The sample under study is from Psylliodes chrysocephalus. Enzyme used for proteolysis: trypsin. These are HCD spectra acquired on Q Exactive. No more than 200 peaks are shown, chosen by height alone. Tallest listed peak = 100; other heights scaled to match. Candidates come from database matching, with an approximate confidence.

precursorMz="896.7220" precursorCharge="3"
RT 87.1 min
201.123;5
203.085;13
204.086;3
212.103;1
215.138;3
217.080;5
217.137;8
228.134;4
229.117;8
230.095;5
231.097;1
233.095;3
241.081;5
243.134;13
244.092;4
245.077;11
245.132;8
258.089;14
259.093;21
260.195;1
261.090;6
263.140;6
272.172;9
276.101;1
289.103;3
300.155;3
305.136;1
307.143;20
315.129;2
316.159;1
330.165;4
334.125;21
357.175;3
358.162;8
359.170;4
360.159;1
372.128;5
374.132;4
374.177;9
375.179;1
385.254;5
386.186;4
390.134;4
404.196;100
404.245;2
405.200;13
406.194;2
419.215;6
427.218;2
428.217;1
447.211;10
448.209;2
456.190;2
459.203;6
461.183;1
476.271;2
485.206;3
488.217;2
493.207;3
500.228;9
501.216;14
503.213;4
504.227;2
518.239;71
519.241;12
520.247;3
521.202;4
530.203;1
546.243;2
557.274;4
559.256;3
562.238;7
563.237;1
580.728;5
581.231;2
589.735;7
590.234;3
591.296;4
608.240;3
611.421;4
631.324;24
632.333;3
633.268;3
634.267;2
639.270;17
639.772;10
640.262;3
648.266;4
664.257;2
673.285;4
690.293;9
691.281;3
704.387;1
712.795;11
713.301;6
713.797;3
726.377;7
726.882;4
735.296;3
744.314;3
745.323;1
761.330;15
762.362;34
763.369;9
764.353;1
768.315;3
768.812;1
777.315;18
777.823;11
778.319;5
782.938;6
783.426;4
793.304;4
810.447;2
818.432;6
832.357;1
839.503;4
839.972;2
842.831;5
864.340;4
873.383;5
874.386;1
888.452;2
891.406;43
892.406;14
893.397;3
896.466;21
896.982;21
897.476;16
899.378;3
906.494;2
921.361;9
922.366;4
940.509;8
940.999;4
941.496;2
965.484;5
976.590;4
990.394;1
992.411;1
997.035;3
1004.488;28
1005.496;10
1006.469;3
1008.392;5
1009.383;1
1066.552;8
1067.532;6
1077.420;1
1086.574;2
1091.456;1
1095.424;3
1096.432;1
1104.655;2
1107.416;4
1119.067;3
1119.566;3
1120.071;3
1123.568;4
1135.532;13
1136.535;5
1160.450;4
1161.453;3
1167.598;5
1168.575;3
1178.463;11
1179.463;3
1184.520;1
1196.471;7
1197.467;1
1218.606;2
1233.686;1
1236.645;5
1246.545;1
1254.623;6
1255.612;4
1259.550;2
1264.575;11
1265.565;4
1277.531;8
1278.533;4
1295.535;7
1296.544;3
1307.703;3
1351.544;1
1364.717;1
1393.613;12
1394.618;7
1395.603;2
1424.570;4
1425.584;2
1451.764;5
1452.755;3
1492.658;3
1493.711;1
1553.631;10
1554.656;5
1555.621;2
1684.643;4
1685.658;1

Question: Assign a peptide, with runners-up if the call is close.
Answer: MAMIDQAC[Carbamidomethyl]SSTVEEMLEMLNPC[Carbamidomethyl]K - 99%

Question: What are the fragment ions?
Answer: 307.143 y2, 404.196 y3, 518.239 y4, 631.324 y5, 762.362 y6, 891.406 y7, 1004.488 y8, 1135.532 y9, 1264.575 y10, 1393.613 y11, 203.085 b2, 334.125 b3, 447.211 b4, 562.238 b5, 690.293 b6, 761.330 b7, 921.361 b8, 1008.392 b9, 1095.424 b10, 1196.471 b11, 1295.535 b12, 1424.570 b13, 1553.631 b14, 386.186 y3-H2O, 500.228 y4-H2O, 501.216 y4-NH3, 1077.420 b10-H2O, 1178.463 b11-H2O, 1277.531 b12-H2O, 419.215 a4, 201.123 int(TV), 212.103 int(NP), 215.138 int(LE-CO), 217.137 int(MI-CO), 228.134 int(LN), 229.117 int(ID), 230.095 int(PC[Carbamidomethyl]-CO), 231.097 int(EE-CO), 233.095 int(EM-CO), 241.081 int(EE-H2O), 243.134 int(LE), 244.092 int(DQ), 245.132 int(MI), 258.089 int(PC[Carbamidomethyl]), 259.093 int(EE), 261.090 int(EM), 315.129 int(DQA), 330.165 int(TVE), 357.175 int(IDQ), 358.162 int(VEE), 360.159 int(MID), 374.177 int(EML), 390.134 int(EEM), 488.217 int(MIDQ), 503.213 int(EEML), 204.086 b2 13C, 375.179 int(EML) 13C, 405.200 y3 13C, 519.241 y4 13C, 520.247 y4 13C2, 563.237 b5 13C, 632.333 y5 13C, 763.369 y6 13C, 892.406 y7 13C, 922.366 b8 13C, 1005.496 y8 13C, 1096.432 b10 13C, 1136.535 y9 13C, 1179.463 b11-H2O 13C, 1197.467 b11 13C, 1278.533 b12-H2O 13C, 1296.544 b12 13C, 1394.618 y11 13C, 1425.584 b13 13C

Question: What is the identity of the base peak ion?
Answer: For m/z 404.196, the assignment is y3: the last 3 residues (PCK), charge 1+.